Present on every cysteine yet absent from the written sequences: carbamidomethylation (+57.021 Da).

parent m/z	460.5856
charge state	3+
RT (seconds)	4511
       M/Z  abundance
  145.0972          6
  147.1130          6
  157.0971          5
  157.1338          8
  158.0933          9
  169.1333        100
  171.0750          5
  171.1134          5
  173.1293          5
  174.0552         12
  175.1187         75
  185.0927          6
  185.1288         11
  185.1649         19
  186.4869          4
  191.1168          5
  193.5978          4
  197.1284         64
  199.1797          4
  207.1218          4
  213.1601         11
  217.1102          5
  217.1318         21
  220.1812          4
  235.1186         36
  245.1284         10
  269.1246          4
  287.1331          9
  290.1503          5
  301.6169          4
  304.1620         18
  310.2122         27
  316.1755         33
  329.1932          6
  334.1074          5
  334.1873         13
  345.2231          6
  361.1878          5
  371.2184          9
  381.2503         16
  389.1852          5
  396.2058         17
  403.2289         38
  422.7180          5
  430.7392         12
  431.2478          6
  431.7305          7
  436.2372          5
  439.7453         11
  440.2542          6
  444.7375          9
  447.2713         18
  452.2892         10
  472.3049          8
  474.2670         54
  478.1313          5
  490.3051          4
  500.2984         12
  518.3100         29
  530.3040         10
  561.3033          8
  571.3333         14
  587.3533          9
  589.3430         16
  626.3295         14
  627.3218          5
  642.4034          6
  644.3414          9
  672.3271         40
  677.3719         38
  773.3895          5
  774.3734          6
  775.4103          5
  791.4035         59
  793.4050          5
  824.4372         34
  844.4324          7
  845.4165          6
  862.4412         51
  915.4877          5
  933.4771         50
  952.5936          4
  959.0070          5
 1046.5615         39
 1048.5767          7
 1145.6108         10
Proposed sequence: HPVLAAFT[Dehydrated]SAVER - 0.85; alternatively HPVLAAFTS[Dehydrated]AVER - 0.05
Too few site-determining ions to place the modification firmly.
Formula: C63H98N18O17
Monoisotopic mass: 1378.7357 Da
Matched intensity: 71%
Bond coverage: 11 of 12
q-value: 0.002
Source protein: Glutathione s-transferase protein (gstN, Q1LK62)
Stretches of unproven order: H1-P2
Peak annotations (first sequence): 157.13 [internal LA-CO], 158.09 [y1-NH3+], 169.13 [internal PV-CO], 171.08 [internal T[Dehydrated]S], 171.11 [internal AV], 175.12 [y1+], 185.13 [internal LA], 185.16 [internal VL-CO], 197.13 [internal PV], 207.12 [a2+], 213.16 [internal VL], 217.11 [b2-H2O+], 235.12 [b2+], 287.13 [y2-NH3+], 290.15 [internal AAF], 304.16 [y2+], 310.21 [internal PVL], 316.18 [b3-H2O+], 334.19 [b3+], 381.25 [internal PVLA], 396.21 [y7++], 403.23 [y3+], 422.72 [y8-H2O++], 444.74 [b9-H2O++], 447.27 [b4+], 452.29 [internal PVLAA], 474.27 [y4+], 500.30 [b5-H2O+], 518.31 [b5+], 561.30 [y5+], 571.33 [b6-H2O+], 589.34 [b6+], 626.33 [y6-H2O+], 644.34 [y6+], 773.39 [y7-H2O+], 774.37 [y7-NH3+], 791.40 [y7+], 844.43 [y8-H2O+], 845.42 [y8-NH3+], 862.44 [y8+], 933.48 [y9+], 1046.56 [y10+]

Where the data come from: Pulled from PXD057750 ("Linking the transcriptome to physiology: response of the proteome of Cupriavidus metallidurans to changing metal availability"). Sample source (organism): Cupriavidus metallidurans CH34. Sample details: medium: Tris-buffered mineral salt medium with sodium gluconate. The proteins underwent trypsin digestion. Acquired on Orbitrap Exploris 480 with HCD.